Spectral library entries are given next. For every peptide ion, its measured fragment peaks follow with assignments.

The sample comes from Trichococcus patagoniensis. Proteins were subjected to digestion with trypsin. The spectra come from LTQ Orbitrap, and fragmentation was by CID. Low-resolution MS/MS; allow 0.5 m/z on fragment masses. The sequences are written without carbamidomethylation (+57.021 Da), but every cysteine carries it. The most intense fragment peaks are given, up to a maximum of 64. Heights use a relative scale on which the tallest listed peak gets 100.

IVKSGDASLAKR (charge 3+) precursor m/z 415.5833
129.20 / 6.5; 185.06 / 7.7; 205.98 / 7.2; 212.67 / 8.4; 226.20 / 5.1; 321.07 / 5.4; 323.03 / 18.6; 327.15 / 47.9 <b7-H2O²⁺>; 327.98 / 16.7; 344.80 / 36.4 <y10³⁺>
345.55 / 4.4; 356.98 / 7.2; 360.92 / 6.0; 370.21 / 4.6; 374.43 / 5.0; 376.35 / 13.9; 377.27 / 4.7; 381.05 / 11.5 <y7²⁺>; 381.94 / 5.0; 385.46 / 4.6
392.45 / 6.2; 394.84 / 17.2; 397.03 / 15.5; 398.06 / 6.5; 399.05 / 8.1; 400.15 / 8.3; 401.30 / 7.3; 402.64 / 11.7; 403.57 / 13.1; 404.46 / 22.7
406.02 / 47.8; 406.86 / 19.8; 425.00 / 6.3; 427.77 / 5.2; 453.03 / 43.7 <y9²⁺>; 458.09 / 4.9; 459.76 / 4.3; 462.82 / 10.9 <b10-H2O²⁺>; 468.58 / 5.4; 475.22 / 6.8
477.20 / 11.8; 482.95 / 8.8; 484.24 / 5.9; 495.79 / 5.6; 498.12 / 9.5; 499.38 / 13.4; 506.36 / 8.9; 507.49 / 13.0; 508.41 / 12.7; 510.22 / 4.7
511.37 / 4.9; 516.88 / 100.0 <y10²⁺>; 519.87 / 5.7; 521.06 / 7.7; 524.53 / 5.1; 529.21 / 7.0; 539.26 / 4.4; 546.30 / 13.0; 556.24 / 6.2; 565.41 / 10.3
566.50 / 17.8 <y11²⁺>; 599.91 / 15.4; 601.31 / 4.4; 645.53 / 6.3 <y6>
Confidence: strong

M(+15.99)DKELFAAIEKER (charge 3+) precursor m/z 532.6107
175.01 / 43.9 <y1>; 183.98 / 7.8; 226.92 / 10.6; 228.00 / 8.5; 237.27 / 6.8; 246.31 / 16.3; 254.15 / 7.7; 272.48 / 13.1; 273.30 / 18.4; 285.17 / 20.2
287.40 / 7.9; 288.92 / 13.5; 306.05 / 8.6; 332.05 / 12.4; 339.74 / 11.8; 341.03 / 8.8; 347.29 / 8.3; 361.68 / 19.8; 363.26 / 21.6; 364.03 / 14.4
373.31 / 21.3 <y6²⁺>; 376.63 / 38.3; 385.17 / 23.7; 386.18 / 18.2; 390.38 / 8.1; 404.45 / 8.5; 409.21 / 19.8; 412.07 / 23.0; 423.00 / 6.9; 426.29 / 23.2 <b7²⁺>
431.07 / 7.0; 432.37 / 10.6 <y3>; 435.05 / 8.3; 439.33 / 10.6; 445.81 / 10.1; 452.63 / 7.7 <b8-H2O²⁺>; 467.44 / 7.8; 472.50 / 8.9; 488.71 / 8.8; 490.29 / 8.3
491.16 / 16.7; 495.95 / 11.6; 497.37 / 8.3; 499.50 / 16.4; 508.58 / 16.6; 511.44 / 68.4; 513.25 / 13.6; 514.29 / 100.0; 515.27 / 54.7; 516.81 / 7.8
538.51 / 7.9; 561.14 / 23.4 <y4>; 599.03 / 28.3; 601.76 / 10.5; 603.63 / 14.2 <y10²⁺>; 611.12 / 10.0; 654.57 / 10.2; 667.73 / 7.8 <y11²⁺>; 674.34 / 23.8 <y5>; 704.09 / 16.2
745.68 / 11.1; 779.90 / 7.0; 851.47 / 15.2 <b7>; 922.61 / 16.2
Confidence: very strong

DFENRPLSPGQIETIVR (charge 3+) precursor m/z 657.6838
217.12 / 9.5; 258.91 / 7.5; 272.00 / 10.2; 366.00 / 9.1 <y6²⁺>; 376.99 / 9.0; 395.19 / 9.7; 410.97 / 15.9; 436.75 / 7.4 <b7²⁺>; 455.54 / 7.5; 471.22 / 11.6 <y4-NH3 or b8-H2O²⁺>
480.20 / 25.2 <b8²⁺>; 487.15 / 16.2; 487.96 / 7.1; 488.58 / 11.7; 495.60 / 7.2; 505.51 / 12.0; 506.61 / 100.0 <y9²⁺>; 507.61 / 15.6; 511.33 / 7.5; 539.36 / 20.9
549.33 / 7.2; 557.15 / 8.3 <b10²⁺>; 577.76 / 14.3; 583.97 / 12.8; 607.12 / 12.9 <y11²⁺>; 611.77 / 8.7; 612.39 / 22.0 <b11-H2O²⁺>; 613.36 / 10.9; 617.14 / 11.4; 619.32 / 15.2
621.47 / 32.5 <b11²⁺>; 623.32 / 10.5; 639.06 / 58.9; 640.30 / 42.8; 641.42 / 23.0; 645.71 / 43.3; 646.95 / 19.3; 648.57 / 52.8; 668.90 / 21.4 <b12-H2O²⁺>; 677.74 / 7.7 <b12²⁺>
707.29 / 7.7; 730.00 / 13.2; 742.18 / 15.0; 749.80 / 7.1; 756.24 / 18.0; 783.38 / 10.8; 790.68 / 16.7 <y14²⁺>; 792.86 / 9.1 <b14²⁺>; 801.60 / 14.9; 815.04 / 8.6
840.59 / 15.2 <b15-H2O²⁺ or y7-H2O>; 842.38 / 8.9; 846.11 / 8.6; 855.03 / 39.6 <y15²⁺>; 872.46 / 22.0 <b7>; 889.16 / 11.2; 910.56 / 10.5; 915.57 / 13.9 <y8>; 921.62 / 11.7; 959.46 / 52.7 <b8>
994.19 / 31.3; 998.63 / 9.7; 1012.63 / 7.4 <y9>; 1088.51 / 20.5
Confidence: very strong

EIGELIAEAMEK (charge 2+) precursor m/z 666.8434
214.96 / 3.6 <a2>; 242.78 / 6.1 <b2>; 276.16 / 3.6 <y2>; 300.20 / 9.1 <b3>; 407.19 / 7.9 <y3>; 410.35 / 2.0; 411.03 / 9.3 <b4-H2O>; 428.90 / 5.3 <b4>; 478.04 / 21.2 <y4>; 495.49 / 3.5
496.14 / 3.1; 505.49 / 4.3; 507.59 / 1.7; 513.94 / 2.7; 521.01 / 1.9; 523.32 / 10.6; 524.06 / 37.4 <b5-H2O>; 532.12 / 3.5; 542.15 / 10.1 <b5>; 545.86 / 2.4
586.91 / 1.7; 603.47 / 2.6; 606.73 / 11.2; 607.36 / 22.2 <y5>; 609.00 / 9.7; 612.66 / 3.1; 616.27 / 1.7; 621.89 / 2.2; 623.13 / 1.9; 636.20 / 4.4
637.00 / 71.8; 641.85 / 3.7; 648.49 / 10.9; 649.25 / 4.6; 654.18 / 3.4; 655.15 / 18.2 <b6>; 657.38 / 4.7; 678.14 / 100.0 <y6>; 697.97 / 1.8; 707.93 / 20.0
725.93 / 9.3; 755.09 / 1.7; 768.32 / 2.1; 773.63 / 2.5; 785.64 / 2.3; 791.32 / 72.0 <y7>; 806.62 / 2.3; 809.93 / 4.5; 816.34 / 14.5; 836.83 / 6.5
841.91 / 4.0; 855.18 / 7.7 <b8>; 860.43 / 2.2; 887.42 / 7.0 <y8-NH3>; 904.25 / 50.1 <y8>; 907.71 / 9.2; 908.33 / 5.8 <b9-H2O>; 926.15 / 11.2 <b9>; 1033.04 / 2.2; 1039.06 / 1.8
1057.18 / 6.9 <b10>; 1090.29 / 31.6 <y10>; 1167.94 / 3.9; 1186.05 / 7.3
Confidence: very strong

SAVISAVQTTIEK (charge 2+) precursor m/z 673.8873
257.89 / 5.4; 342.65 / 2.9; 357.95 / 2.8; 370.81 / 7.8; 389.20 / 3.5 <y3>; 394.70 / 3.9; 397.70 / 4.1; 398.97 / 4.1; 428.44 / 2.8; 429.08 / 7.6
430.00 / 2.5; 458.03 / 4.6 <b5>; 490.19 / 9.9 <y4>; 497.04 / 2.8; 510.28 / 3.1; 511.07 / 6.3 <b6-H2O>; 514.12 / 8.4; 515.09 / 2.9; 524.13 / 10.8; 529.04 / 9.4 <b6>
541.91 / 100.0; 543.07 / 30.0; 545.14 / 5.2 <y10²⁺>; 573.49 / 3.4; 591.20 / 9.5 <y5>; 594.83 / 7.7 <y11²⁺>; 609.92 / 5.0; 616.27 / 3.4; 627.93 / 21.6 <b7>; 629.06 / 2.6 <b7+i>
638.15 / 2.5; 654.98 / 16.7; 655.98 / 33.0; 657.17 / 3.1; 664.95 / 39.6 <p-H2O²⁺>; 701.44 / 2.6; 719.15 / 13.1 <y6>; 731.18 / 2.5; 755.87 / 8.4; 760.17 / 7.6
800.07 / 2.9; 818.27 / 20.8 <y7>; 839.26 / 2.5 <b9-H2O>; 847.27 / 8.8; 848.34 / 2.7; 857.15 / 20.5 <b9>; 889.23 / 14.8 <y8>; 940.10 / 6.5; 948.27 / 15.1; 949.25 / 3.6
958.10 / 15.6 <b10>; 959.33 / 2.5; 976.29 / 37.7 <y9>; 977.33 / 4.4 <y9+i>; 1014.09 / 4.1; 1047.36 / 13.6; 1053.20 / 7.7; 1071.28 / 4.3; 1089.39 / 17.0 <y10>; 1090.62 / 2.7
1143.19 / 12.2; 1144.13 / 3.1; 1146.30 / 4.3; 1200.13 / 9.9
Confidence: very strong